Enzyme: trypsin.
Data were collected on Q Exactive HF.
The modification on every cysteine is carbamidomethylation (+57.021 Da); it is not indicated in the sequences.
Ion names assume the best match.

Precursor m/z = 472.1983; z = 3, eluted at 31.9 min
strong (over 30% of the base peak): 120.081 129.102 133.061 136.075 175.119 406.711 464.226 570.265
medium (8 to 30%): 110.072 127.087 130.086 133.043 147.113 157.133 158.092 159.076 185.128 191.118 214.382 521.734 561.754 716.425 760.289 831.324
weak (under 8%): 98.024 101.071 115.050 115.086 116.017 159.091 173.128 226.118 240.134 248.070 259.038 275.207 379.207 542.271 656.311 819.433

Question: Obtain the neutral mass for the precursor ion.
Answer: 1413.573 Da, which is the difference m/z − 1.00728 multiplied by 3.

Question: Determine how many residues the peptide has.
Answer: 11 residues.

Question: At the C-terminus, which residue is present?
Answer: Residue: arginine (R).

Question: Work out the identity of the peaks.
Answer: 120.081 is F immonium, 133.043 is C(cam) immonium, 136.075 is Y immonium, 158.092 is y1-NH3, 175.119 is y1, 248.070 is a2, 379.207 is y3, 406.711 is y6++, 464.226 is y7++, 521.734 is y8++, 542.271 is y4, 561.754 is y9-NH3++, 570.265 is y9++, 656.311 is y5

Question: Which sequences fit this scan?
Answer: DCPDDRNYGFR
Est. probability: 0.99
Runners-up: -

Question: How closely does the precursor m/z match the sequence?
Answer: Error in ppm: -0.1 (calculated m/z 472.1983).

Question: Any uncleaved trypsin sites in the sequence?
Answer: 1: after R6.